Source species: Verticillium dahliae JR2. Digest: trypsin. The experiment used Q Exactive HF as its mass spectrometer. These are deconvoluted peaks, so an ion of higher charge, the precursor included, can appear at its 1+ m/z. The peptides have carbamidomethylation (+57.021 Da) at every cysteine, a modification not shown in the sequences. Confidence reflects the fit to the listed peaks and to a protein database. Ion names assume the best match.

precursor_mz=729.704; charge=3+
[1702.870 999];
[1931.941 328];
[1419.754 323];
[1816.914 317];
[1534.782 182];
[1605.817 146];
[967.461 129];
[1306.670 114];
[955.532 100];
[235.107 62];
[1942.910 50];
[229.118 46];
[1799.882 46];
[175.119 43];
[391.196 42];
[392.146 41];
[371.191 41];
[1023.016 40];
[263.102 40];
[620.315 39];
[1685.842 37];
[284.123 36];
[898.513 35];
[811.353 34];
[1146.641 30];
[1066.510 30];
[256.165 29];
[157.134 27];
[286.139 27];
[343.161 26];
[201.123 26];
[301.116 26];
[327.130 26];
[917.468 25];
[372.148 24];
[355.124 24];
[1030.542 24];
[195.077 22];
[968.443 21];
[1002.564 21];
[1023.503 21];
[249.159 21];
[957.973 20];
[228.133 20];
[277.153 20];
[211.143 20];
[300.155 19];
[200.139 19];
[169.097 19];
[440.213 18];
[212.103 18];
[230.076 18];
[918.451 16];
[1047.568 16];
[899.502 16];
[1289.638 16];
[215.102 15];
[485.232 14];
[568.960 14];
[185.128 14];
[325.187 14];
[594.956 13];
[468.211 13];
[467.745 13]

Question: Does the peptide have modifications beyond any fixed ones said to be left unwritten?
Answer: No, there is none to report.

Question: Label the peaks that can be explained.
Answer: 157.134 [int AI-CO]; 169.097 [int PA]; 175.119 [y1]; 185.128 [int AI]; 201.123 [int IS]; 212.103 [int NP]; 229.118 [int ID]; 230.076 [int DN]; 256.165 [b3]; 284.123 [int PAD]; 300.155 [int AID]; 327.130 [int DNP]; 343.161 [int IDN]; 371.191 [b4]; 440.213 [int IDNP]; 467.745 [y8²⁺]; 468.211 [b5-NH3]; 485.232 [b5]; 620.315 [y5]; 1023.016 [y18²⁺]; 1030.542 [y9-NH3]; 1047.568 [y9]; 1146.641 [y10]; 1289.638 [y11-NH3]; 1306.670 [y11]; 1419.754 [y12]; 1534.782 [y13]; 1605.817 [y14]; 1685.842 [y15-NH3]; 1702.870 [y15]; 1799.882 [y16-NH3]; 1816.914 [y16]; 1931.941 [y17]

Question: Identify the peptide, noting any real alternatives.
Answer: AAIDNPADICVISARPYGQR (firm)

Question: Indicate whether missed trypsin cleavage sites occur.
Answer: None were missed.

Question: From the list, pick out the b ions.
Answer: b3, b4 and b5.

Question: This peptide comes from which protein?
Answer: Small ribosomal subunit protein uS2 (RPS0, A0A2J8CH84), residues 68 to 87.